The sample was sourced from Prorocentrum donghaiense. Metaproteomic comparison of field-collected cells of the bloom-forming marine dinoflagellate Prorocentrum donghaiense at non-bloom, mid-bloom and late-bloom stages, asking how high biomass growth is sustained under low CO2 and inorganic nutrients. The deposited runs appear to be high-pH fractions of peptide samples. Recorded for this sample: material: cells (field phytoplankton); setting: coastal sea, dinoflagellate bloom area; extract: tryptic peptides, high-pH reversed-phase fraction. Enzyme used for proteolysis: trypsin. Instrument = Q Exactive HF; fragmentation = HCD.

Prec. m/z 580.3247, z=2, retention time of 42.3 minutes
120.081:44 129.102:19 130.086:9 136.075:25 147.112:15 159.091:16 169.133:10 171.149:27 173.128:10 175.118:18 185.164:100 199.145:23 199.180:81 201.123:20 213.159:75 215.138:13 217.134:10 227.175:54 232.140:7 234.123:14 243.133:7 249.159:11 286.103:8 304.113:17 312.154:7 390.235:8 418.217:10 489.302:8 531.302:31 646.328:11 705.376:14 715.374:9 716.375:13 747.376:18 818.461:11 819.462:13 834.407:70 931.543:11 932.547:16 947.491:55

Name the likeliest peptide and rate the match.
VLISTDLWGR (prob. 99%)

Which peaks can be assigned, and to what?
y1 at 175.118; y2 at 232.140; y3 at 418.217; y4 at 531.302; y5 at 646.328; y6 at 747.376; y7 at 834.407; y8 at 947.491; b2 at 213.159; a2 at 185.164; internal IS-CO at 173.128; internal LI-CO at 199.180; internal IS at 201.123; internal LI at 227.175; internal STD-H2O at 286.103; internal STD at 304.113; immonium W at 159.091

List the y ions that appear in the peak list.
y1, y2, y3, y4, y5, y6, y7 and y8.